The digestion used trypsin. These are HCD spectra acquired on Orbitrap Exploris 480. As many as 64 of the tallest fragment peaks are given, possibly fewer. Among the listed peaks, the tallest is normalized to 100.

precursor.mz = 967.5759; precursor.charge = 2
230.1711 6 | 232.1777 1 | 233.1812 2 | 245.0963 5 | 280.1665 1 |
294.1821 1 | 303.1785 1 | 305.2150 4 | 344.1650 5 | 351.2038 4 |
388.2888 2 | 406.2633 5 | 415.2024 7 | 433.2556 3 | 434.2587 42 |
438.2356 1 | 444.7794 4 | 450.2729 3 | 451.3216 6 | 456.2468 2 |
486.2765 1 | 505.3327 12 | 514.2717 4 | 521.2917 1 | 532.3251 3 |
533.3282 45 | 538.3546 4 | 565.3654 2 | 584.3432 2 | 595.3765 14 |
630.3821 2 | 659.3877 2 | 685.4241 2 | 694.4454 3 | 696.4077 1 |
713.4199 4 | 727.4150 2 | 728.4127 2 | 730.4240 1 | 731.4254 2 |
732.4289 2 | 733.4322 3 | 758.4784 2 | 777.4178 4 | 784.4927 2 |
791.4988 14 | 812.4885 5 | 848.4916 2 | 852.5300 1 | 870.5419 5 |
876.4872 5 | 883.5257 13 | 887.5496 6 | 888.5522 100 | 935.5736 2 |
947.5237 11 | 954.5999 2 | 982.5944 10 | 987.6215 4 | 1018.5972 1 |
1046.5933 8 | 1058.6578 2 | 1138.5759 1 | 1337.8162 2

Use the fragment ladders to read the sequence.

With a charge of 2+, the precursor at m/z 967.5759 amounts to 1933.137 Da as a neutral molecule.

We read the y series from the C-terminus, starting from water plus a proton (19.018):
y1 451.3216: +432.3038 = K(+304.21)
y2 538.3546: +87.0330 = S
y3 595.3765: +57.0219 = G
y4 694.4454: +99.0689 = V
y5 791.4988: +97.0534 = P
y6 888.5522: +97.0534 = P
y7 987.6215: +99.0693 = V
y8 1058.6578: +71.0363 = A
From the final y ion to the full peptide (MH+): 875.49 = an open gap

Here is the b series, read from the N-terminus and starting from a proton (1.007):
b1 434.2587: +433.2514 = E with the terminal +304.21
b2 533.3282: +99.0695 = V
b3 630.3821: +97.0539 = P
b4 777.4178: +147.0357 = M(+15.99)
b5 876.4872: +99.0694 = V
b6 947.5237: +71.0365 = A
b7 1046.5933: +99.0696 = V

The peptide that matches is [+304.2071]-EVPM[+15.9949]VAVPPVGSK[+304.2071], with a calculated mass of 1933.120 Da.

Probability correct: 99%
Peak identities: y6+ (888.5522), b2+ (533.3282), b1+ (434.2587), y5+ (791.4988), y3+ (595.3765), b6-CH4SO+ (883.5257), a2+ (505.3327), b6+ (947.5237), b7-CH4SO+ (982.5944), b7+ (1046.5933), PM[+15.9949]VA internal (415.2024), y1+ (451.3216), b5-CH4SO+ (812.4885), PM[+15.9949] internal (245.0963), b5+ (876.4872), VPM[+15.9949] internal (344.1650), y6-H2O+ (870.5419), a1+ (406.2633), y7+ (987.6215), b4+ (777.4178), PM[+15.9949]VAV internal (514.2717), y6++ (444.7794), intact tag (305.2150), PPVG internal (351.2038), b4-CH4SO+ (713.4199), y2+ (538.3546), y4+ (694.4454), precursor-CH4SO++ (935.5736), y11-CH4SO+ (1337.8162), y8+ (1058.6578), b3+ (630.3821), a5+ (848.4916), VPP internal (294.1821), a7+ (1018.5972), PPVGS internal (438.2356)